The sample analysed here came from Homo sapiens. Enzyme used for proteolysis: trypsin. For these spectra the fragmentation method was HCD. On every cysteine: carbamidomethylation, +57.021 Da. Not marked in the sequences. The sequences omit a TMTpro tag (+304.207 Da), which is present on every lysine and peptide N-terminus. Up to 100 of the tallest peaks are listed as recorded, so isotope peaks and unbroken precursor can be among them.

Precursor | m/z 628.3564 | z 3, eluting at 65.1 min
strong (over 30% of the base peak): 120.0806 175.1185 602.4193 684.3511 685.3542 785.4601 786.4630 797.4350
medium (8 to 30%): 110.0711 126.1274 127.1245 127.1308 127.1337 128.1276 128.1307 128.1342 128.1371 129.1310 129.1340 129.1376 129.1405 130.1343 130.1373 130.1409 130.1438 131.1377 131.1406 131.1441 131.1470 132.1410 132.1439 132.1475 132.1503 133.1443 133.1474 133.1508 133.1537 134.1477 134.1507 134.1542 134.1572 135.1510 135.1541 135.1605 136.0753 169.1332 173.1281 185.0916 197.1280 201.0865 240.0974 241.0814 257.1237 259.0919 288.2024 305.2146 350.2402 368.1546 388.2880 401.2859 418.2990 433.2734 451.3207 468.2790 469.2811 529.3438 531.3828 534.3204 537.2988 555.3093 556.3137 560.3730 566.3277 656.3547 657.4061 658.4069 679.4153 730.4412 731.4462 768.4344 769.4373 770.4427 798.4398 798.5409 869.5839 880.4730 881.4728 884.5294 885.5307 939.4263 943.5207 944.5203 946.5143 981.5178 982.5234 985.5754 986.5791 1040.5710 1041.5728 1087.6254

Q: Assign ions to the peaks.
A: y1 175.1185, y2 288.2024, y3 401.2859, y4 529.3438, y5 657.4061, y6 785.4601, y7 884.5294, y8 985.5754, b1 468.2790, b2 555.3093, b3 684.3511, b4 797.4350, y6-NH3 768.4344, b2-H2O 537.2988, b5-H2O 880.4730, b6-H2O 981.5178, a3 656.3547, a4 769.4373, imm(Y) 136.0753, tag ion 305.2146, reporter 126.1274, reporter 127.1245, reporter 127.1308, reporter 127.1337, reporter 128.1276, reporter 128.1307, reporter 128.1342, reporter 128.1371, reporter 129.1310, reporter 129.1340, reporter 129.1376, reporter 129.1405, reporter 130.1343, reporter 130.1373, reporter 130.1409, reporter 130.1438, reporter 131.1377, reporter 131.1406, reporter 131.1441, reporter 131.1470, reporter 132.1410, reporter 132.1439, reporter 132.1475, reporter 132.1503, reporter 133.1443, reporter 133.1474, reporter 133.1508, reporter 133.1537, reporter 134.1477, reporter 134.1507, reporter 134.1542, reporter 134.1572, reporter 135.1510, reporter 135.1541, reporter 135.1605, b1 13C 469.2811, b2 13C 556.3137, y5 13C 658.4069, b3 13C 685.3542, a4 13C 770.4427, y6 13C 786.4630, b4 13C 798.4398, b5-H2O 13C 881.4728, y7 13C 885.5307, b6-H2O 13C 982.5234

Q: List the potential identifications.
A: YSELTTVQQQLIR
Chance of being right: 99%